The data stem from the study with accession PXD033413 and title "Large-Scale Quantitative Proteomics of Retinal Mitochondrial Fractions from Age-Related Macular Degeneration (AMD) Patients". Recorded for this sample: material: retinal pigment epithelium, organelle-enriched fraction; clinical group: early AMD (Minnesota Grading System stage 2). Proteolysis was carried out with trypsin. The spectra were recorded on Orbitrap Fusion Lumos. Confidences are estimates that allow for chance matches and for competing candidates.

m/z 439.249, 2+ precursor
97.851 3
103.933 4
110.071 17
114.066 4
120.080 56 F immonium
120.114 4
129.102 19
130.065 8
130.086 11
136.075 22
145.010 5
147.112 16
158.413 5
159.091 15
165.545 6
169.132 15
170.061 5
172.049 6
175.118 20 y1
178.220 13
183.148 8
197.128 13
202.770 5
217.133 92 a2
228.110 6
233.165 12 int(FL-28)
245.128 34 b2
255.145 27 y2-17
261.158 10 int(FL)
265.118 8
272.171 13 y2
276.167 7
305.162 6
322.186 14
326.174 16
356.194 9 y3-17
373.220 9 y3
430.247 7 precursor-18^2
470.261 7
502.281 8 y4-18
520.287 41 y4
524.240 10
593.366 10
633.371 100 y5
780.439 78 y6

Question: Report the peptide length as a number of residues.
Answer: 7 residues in total.

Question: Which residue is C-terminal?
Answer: R, that is, arginine.

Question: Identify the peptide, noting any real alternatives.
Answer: {"PFLFTPR": 0.99}